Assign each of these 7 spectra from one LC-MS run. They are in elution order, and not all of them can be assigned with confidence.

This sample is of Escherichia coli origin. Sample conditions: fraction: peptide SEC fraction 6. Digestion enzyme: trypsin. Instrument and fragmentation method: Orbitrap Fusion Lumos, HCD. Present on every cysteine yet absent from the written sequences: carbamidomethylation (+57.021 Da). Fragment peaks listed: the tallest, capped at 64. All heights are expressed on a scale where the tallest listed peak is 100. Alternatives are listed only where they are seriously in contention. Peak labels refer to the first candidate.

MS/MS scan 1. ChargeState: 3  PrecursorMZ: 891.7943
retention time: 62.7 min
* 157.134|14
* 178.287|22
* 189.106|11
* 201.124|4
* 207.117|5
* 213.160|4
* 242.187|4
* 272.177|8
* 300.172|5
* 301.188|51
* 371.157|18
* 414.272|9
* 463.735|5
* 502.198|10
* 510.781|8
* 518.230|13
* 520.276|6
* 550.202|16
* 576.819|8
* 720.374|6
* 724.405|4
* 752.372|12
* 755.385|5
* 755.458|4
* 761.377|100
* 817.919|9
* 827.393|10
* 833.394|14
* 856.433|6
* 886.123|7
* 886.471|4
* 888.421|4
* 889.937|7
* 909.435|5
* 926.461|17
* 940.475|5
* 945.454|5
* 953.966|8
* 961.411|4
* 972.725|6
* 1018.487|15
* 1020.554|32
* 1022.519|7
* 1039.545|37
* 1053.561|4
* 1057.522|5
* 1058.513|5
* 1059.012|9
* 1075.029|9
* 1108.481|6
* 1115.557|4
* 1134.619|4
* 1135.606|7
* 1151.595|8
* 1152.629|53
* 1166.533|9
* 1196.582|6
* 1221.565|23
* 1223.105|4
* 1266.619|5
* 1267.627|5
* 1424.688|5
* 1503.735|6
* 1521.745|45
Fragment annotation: nothing assigned
Putative peptide: no peptide assigned

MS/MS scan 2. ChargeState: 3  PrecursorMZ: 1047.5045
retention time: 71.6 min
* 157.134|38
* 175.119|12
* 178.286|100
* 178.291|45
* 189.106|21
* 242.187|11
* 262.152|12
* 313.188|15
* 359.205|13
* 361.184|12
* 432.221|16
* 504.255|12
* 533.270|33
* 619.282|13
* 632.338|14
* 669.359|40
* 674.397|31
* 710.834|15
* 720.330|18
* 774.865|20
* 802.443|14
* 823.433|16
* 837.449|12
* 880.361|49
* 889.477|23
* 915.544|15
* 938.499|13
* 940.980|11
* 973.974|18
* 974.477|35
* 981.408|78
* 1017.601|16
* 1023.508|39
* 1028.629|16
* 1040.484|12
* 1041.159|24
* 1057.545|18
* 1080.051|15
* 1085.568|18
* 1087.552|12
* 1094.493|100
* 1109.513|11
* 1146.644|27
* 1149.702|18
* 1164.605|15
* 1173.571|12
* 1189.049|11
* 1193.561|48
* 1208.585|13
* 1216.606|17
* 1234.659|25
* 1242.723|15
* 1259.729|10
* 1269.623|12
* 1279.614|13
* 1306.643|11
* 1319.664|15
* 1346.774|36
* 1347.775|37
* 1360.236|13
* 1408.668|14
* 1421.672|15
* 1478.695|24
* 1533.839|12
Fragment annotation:
m/z 175.119: y1 +R
m/z 262.152: y2 +S
m/z 504.255: y4 +NQ
m/z 619.282: y5 +D
m/z 720.330: y6 +T
m/z 880.361: y7 +C
m/z 981.408: y8 +T
m/z 1094.493: y9 +L
m/z 1193.561: y10 +V
m/z 1306.643: y11 +L
m/z 1421.672: y12 +D
m/z 1478.695: y13 +G
m/z 313.188: b4
m/z 669.359: b8
m/z 837.449: b10 +PA
m/z 938.499: b11 +T
m/z 1085.568: b12 +F
m/z 1216.606: b13 +M
m/z 1041.159: p-H2O(3+)
Putative peptide: LGAALGADPATFMGM(+15.99)AGLGDLVLTCTDNQSR at M+1 (90%); or LGAALGADPATFM(+15.99)GMAGLGDLVLTCTDNQSR at M+1 (5%)
These differ only in where the modification sits.
Calculated monoisotopic mass: 3138.4784 Da
Matched intensity: 36%
Backbone bonds with an ion: 18 of 30
Organism: Escherichia coli

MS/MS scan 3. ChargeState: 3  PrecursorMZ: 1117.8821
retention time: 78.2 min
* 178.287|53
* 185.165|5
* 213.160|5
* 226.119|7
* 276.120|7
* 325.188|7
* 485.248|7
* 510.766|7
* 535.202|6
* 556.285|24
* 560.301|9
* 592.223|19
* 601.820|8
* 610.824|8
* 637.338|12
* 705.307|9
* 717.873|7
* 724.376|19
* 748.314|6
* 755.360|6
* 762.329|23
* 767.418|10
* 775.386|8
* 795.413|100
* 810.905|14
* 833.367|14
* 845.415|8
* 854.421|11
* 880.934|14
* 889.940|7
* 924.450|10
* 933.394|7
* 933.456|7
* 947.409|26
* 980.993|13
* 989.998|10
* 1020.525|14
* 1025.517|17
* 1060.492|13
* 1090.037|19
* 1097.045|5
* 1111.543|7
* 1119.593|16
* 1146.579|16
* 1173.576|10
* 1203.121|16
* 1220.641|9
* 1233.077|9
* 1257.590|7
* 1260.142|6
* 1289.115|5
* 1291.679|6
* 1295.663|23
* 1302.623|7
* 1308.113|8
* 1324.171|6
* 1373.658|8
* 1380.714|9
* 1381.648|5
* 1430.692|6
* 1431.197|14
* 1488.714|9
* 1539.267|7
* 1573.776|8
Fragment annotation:
m/z 276.120: y2 +NE(+14.02)
m/z 535.202: y5 +GSD
m/z 592.223: y6 +G
m/z 705.307: y7 +L
m/z 762.329: y8 +G
m/z 833.367: y9 +A
m/z 947.409: y10 +N
m/z 1060.492: y11 +L
m/z 1173.576: y12 +L
m/z 1302.623: y13 +E
m/z 1373.658: y14 +A
m/z 1573.776: y16 +SL
m/z 485.248: b5
m/z 556.285: b6 +A
m/z 724.376: b8 +PA
m/z 795.413: b9 +A
m/z 1020.525: b11 +PQ
m/z 510.766: b11(2+)
m/z 1119.593: b12 +V
m/z 560.301: b12(2+)
m/z 1220.641: b13 +T
m/z 610.824: b13(2+)
m/z 1291.679: b14 +A
m/z 717.873: b15(2+) +E(+14.02)
m/z 775.386: b16(2+) +D
m/z 810.905: b17(2+) +A
m/z 854.421: b18(2+) +S
m/z 889.940: b19(2+) +A
m/z 933.456: b20(2+) +S
m/z 989.998: b21(2+) +L
m/z 1025.517: b22(2+) +A
m/z 1090.037: b23(2+) +E
m/z 1146.579: b24(2+) +L
m/z 1203.121: b25(2+) +L
m/z 1260.142: b26(2+) +N
m/z 1295.663: b27(2+) +A
m/z 1324.171: b28(2+) +G
m/z 1380.714: b29(2+) +L
m/z 601.820: b13-H2O(2+)
m/z 637.338: b14-H2O(2+)
m/z 845.415: b18-H2O(2+)
m/z 880.934: b19-H2O(2+)
m/z 924.450: b20-H2O(2+)
m/z 980.993: b21-H2O(2+)
m/z 767.418: a9
m/z 226.119: int. PQ
m/z 325.188: int. PQV
Putative peptide: RAAGEAPAAPQVTAE(+14.02)DASASLAELLNAGLGGSDNE(+14.02) (80%); or RAAGEAPAAPQVTAED(+14.02)ASASLAELLNAGLGGSDNE(+14.02) (5%)
These differ only in where the modification sits.
Organism: Escherichia coli

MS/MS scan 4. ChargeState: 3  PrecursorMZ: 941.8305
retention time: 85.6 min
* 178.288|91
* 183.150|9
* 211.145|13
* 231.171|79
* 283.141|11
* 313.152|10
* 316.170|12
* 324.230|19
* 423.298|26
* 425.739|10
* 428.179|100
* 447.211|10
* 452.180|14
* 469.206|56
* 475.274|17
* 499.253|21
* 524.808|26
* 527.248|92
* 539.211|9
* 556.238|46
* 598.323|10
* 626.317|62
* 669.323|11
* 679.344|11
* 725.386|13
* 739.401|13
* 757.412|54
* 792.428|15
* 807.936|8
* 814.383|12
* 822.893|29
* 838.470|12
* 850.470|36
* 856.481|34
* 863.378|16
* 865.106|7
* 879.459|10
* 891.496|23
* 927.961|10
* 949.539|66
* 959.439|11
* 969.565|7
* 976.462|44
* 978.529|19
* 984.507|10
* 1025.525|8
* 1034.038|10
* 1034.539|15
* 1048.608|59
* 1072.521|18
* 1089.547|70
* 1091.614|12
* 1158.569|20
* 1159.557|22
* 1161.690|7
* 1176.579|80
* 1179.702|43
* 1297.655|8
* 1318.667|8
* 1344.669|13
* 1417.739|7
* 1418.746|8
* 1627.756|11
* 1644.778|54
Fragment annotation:
m/z 231.171: y2 +VL
m/z 757.412: y7
m/z 856.481: y8 +V
m/z 969.565: y9 +I
m/z 1179.702: y11 +PI
m/z 316.170: b3 +ALM
m/z 447.211: b4 +M
m/z 863.378: b8
m/z 976.462: b9 +I
m/z 1089.547: b10 +L
m/z 1176.579: b11 +S
m/z 1344.669: b13 +PA
m/z 1644.778: b16 +NGE
m/z 739.401: y7-H2O
m/z 838.470: y8-H2O
m/z 1161.690: y11-H2O
m/z 959.439: b9-NH3
m/z 1072.521: b10-NH3
m/z 1158.569: b11-H2O
m/z 1159.557: b11-NH3
m/z 1627.756: b16-NH3
m/z 283.141: int. PAN
m/z 313.152: int. PSQ
m/z 324.230: int. PII
m/z 423.298: int. PIIV
m/z 428.179: int. PSQD
m/z 469.206: int. PANGE
m/z 527.248: int. PSQDV
m/z 626.317: int. PSQDVV
Putative peptide: ALMMSTNNILSPANGEPIIVPSQDVVL (90%)
Calculated monoisotopic mass: 2822.4558 Da
Error: +4.9 ppm
Matched intensity: 60%
Backbone bonds with an ion: 12 of 26
Organism: Escherichia coli

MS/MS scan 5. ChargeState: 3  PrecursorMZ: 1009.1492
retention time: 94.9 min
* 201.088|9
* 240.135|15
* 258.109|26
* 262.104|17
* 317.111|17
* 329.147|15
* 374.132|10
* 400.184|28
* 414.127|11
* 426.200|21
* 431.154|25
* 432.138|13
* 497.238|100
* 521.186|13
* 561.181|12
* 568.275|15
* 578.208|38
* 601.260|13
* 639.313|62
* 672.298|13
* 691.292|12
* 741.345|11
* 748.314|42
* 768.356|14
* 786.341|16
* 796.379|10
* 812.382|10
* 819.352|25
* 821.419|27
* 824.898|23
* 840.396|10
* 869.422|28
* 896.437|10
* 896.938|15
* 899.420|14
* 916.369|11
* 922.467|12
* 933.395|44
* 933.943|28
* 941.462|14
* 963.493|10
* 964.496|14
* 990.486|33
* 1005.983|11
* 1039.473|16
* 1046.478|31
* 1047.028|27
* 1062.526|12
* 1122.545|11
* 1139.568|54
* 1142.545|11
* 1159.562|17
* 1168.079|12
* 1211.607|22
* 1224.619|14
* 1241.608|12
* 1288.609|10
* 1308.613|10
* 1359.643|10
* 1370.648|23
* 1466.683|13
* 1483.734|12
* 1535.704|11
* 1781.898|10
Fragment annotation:
m/z 262.104: y2 +NE
m/z 521.186: y5 +GSD
m/z 578.208: y6 +G
m/z 691.292: y7 +L
m/z 748.314: y8 +G
m/z 819.352: y9 +A
m/z 933.395: y10 +N
m/z 1046.478: y11 +L
m/z 1159.562: y12 +L
m/z 1288.609: y13 +E
m/z 1359.643: y14 +A
m/z 258.109: b3 +GEA
m/z 426.200: b5 +PA
m/z 497.238: b6 +A
m/z 821.419: b9 +PQV
m/z 922.467: b10 +T
m/z 1122.545: b12 +AE
m/z 1308.613: b14 +DA
m/z 1466.683: b16 +SA
m/z 561.181: y6-NH3
m/z 916.369: y10-NH3
m/z 1142.545: y12-NH3
m/z 1535.704: b17-H2O
m/z 201.088: int. EA
m/z 240.135: int. APA
m/z 317.111: int. SDN
m/z 374.132: int. GSDN
Putative peptide: GEAPAAPQVTAEDASASLAELLNAGLGGSDNE (99%)
Calculated monoisotopic mass: 3024.4160 Da
Error: +3.2 ppm
Matched intensity: 46%
Backbone bonds with an ion: 19 of 31
Organism: Escherichia coli

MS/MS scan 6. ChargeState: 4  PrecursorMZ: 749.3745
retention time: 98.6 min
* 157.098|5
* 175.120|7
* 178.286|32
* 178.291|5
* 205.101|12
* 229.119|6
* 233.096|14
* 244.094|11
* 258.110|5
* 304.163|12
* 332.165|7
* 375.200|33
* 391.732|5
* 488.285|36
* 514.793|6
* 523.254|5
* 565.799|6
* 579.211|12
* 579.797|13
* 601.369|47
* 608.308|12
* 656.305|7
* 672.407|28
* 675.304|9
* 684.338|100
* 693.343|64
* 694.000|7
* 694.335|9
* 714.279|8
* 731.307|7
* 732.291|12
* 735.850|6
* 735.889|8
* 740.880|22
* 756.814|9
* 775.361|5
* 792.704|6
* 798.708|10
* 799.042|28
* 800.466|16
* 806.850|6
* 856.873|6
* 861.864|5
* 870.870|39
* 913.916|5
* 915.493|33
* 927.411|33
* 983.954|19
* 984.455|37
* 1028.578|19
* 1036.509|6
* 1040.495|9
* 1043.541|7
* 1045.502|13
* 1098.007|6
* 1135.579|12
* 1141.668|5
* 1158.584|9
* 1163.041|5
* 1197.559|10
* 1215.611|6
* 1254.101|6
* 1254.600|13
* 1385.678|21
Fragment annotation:
m/z 175.120: y1 +R
m/z 304.163: y2 +E
m/z 375.200: y3 +A
m/z 488.285: y4 +L
m/z 601.369: y5 +L
m/z 672.407: y6 +A
m/z 800.466: y7 +Q
m/z 915.493: y8 +D
m/z 1028.578: y9 +L
m/z 514.793: y9(2+)
m/z 1141.668: y10 +L
m/z 258.110: b3 +AAD
m/z 756.814: b13(2+)
m/z 870.870: b15(2+) +VE
m/z 927.411: b16(2+) +L
m/z 983.954: b17(2+) +L
m/z 1040.495: b18(2+) +L
m/z 1098.007: b19(2+) +D
m/z 1197.559: b21(2+) +QA
m/z 1254.101: b22(2+) +L
m/z 391.732: y7-H2O(2+)
m/z 861.864: b15-H2O(2+)
m/z 984.455: b17(2+) iso1
m/z 1254.600: b22(2+) iso1
Putative peptide: AADTEDEAKFSEW(+31.99)VELLLDQALLAER (75%)

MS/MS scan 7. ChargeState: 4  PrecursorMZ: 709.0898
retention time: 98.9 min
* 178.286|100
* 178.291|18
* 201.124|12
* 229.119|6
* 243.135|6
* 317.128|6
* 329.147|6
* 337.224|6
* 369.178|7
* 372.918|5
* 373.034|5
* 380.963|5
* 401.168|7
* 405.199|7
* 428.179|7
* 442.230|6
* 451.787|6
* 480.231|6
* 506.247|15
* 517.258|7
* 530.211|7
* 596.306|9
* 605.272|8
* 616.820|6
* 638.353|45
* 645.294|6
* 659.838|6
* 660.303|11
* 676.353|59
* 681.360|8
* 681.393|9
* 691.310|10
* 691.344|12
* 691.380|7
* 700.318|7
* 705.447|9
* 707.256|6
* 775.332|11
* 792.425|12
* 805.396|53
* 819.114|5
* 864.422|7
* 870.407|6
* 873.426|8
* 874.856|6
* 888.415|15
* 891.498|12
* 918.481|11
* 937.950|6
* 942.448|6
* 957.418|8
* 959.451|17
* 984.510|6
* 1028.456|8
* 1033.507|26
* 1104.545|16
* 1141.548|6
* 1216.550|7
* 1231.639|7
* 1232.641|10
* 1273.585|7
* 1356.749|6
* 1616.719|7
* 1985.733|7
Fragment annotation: nothing assigned
Putative peptide: no confident match